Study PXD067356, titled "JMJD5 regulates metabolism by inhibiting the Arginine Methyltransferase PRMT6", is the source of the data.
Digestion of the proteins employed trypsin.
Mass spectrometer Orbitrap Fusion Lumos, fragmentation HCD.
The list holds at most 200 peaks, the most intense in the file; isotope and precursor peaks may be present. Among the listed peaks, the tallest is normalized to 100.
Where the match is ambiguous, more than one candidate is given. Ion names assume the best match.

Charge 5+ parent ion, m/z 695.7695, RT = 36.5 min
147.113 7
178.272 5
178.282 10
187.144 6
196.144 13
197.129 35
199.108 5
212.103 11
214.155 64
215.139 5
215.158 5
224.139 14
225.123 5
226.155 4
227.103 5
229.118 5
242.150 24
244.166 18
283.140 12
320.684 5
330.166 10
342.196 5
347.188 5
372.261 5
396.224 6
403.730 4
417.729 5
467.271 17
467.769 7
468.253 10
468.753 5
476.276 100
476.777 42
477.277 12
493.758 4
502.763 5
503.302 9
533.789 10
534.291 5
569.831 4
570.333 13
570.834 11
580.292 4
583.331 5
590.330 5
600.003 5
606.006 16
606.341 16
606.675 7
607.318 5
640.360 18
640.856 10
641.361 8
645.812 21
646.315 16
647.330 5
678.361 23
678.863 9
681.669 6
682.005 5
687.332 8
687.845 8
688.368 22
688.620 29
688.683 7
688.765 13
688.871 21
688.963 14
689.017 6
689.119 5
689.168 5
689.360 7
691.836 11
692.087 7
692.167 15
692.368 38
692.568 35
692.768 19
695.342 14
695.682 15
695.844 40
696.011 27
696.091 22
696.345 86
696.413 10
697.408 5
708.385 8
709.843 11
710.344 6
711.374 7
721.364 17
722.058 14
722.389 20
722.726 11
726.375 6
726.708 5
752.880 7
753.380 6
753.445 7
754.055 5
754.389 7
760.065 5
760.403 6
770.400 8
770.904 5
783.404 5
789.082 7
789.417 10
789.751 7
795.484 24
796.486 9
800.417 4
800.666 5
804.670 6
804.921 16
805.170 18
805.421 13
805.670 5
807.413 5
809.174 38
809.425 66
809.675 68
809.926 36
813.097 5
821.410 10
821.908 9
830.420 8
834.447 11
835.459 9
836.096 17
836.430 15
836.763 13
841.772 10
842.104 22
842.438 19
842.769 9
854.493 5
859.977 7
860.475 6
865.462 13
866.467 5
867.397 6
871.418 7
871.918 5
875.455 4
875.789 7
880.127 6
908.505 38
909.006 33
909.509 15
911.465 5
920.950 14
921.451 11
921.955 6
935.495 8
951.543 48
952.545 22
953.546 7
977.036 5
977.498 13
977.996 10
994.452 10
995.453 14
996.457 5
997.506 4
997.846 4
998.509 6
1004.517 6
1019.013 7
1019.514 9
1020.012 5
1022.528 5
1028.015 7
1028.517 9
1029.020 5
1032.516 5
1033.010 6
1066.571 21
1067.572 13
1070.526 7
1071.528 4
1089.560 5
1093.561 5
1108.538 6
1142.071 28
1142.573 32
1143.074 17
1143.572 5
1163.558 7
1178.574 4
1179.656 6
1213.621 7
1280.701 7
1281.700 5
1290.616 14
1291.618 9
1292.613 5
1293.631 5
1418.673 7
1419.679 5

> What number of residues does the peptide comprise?
31 residues long.

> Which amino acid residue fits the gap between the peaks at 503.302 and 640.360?
Here the gap is 137.058, a match for histidine (H) with its residue mass of 137.059.

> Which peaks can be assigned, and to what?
[(147.113, "y1"), (244.166, "y2"), (372.261, "y3"), (503.302, "y4"), (640.360, "y5"), (320.684, "y5++"), (753.445, "y6"), (854.493, "y7"), (951.543, "y8"), (476.276, "y8++"), (1066.571, "y9"), (533.789, "y9++"), (1179.656, "y10"), (590.330, "y10++"), (1280.701, "y11"), (859.977, "y15++"), (908.505, "y16++"), (606.006, "y16+++"), (977.036, "y17++"), (722.058, "y19+++"), (789.082, "y21+++"), (841.772, "y23+++"), (875.455, "y24+++"), (242.150, "b2"), (830.420, "b15++"), (842.104, "b23+++"), (226.155, "y2-H2O"), (467.271, "y8-H2O++"), (224.139, "b2-H2O"), (225.123, "b2-NH3"), (607.318, "b5-NH3"), (721.364, "b6-NH3"), (834.447, "b7-NH3"), (417.729, "b7-NH3++"), (935.495, "b8-NH3"), (1022.528, "b9-NH3"), (1093.561, "b10-NH3"), (647.330, "b12-H2O++"), (752.880, "b14-H2O++"), (821.410, "b15-H2O++"), (1032.516, "b19-H2O++"), (1089.560, "b20-NH3++"), (214.155, "a2"), (692.167, "prec-H2O^5"), (692.368, "prec-NH3^5"), (187.144, "internal-LT-CO"), (197.129, "internal-LT-H2O"), (199.108, "internal-PT"), (212.103, "internal-NP"), (215.139, "internal-LT"), (227.103, "internal-PE"), (229.118, "internal-EV"), (330.166, "internal-TLD"), (580.292, "internal-PTLHM"), (708.385, "internal-PTLHMK"), (711.374, "internal-PERNLT"), (215.158, "a2 13C"), (467.769, "y8-H2O++ 13C"), (476.777, "y8++ 13C"), (477.277, "y8++ 13C2"), (534.291, "y9++ 13C"), (606.341, "y16+++ 13C"), (606.675, "y16+++ 13C2"), (641.361, "y5 13C"), (692.568, "prec-NH3^5 13C"), (692.768, "prec-NH3^5 13C2"), (722.389, "y19+++ 13C"), (722.726, "y19+++ 13C2"), (753.380, "b14-H2O++ 13C"), (789.417, "y21+++ 13C"), (789.751, "y21+++ 13C2"), (821.908, "b15-H2O++ 13C"), (842.438, "b23+++ 13C"), (842.769, "b23+++ 13C2"), (860.475, "y15++ 13C"), (875.789, "y24+++ 13C"), (909.006, "y16++ 13C"), (909.509, "y16++ 13C2"), (952.545, "y8 13C"), (953.546, "y8 13C2"), (1033.010, "b19-H2O++ 13C"), (1067.572, "y9 13C"), (1281.700, "y11 13C")]

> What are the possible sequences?
QLPERNLTSASNPNHPPEVLTLDPTLHMKPK, very high, 99%

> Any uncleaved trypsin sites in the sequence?
1 missed: after R5.

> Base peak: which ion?
The peak at m/z 476.276 is the ion y8++, which here means the last 8 residues (PTLHMKPK), charge 2+.

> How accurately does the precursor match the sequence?
From the calculated m/z, 695.7691, an error of +0.6 ppm follows.

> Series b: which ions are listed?
b2, b15 and b23.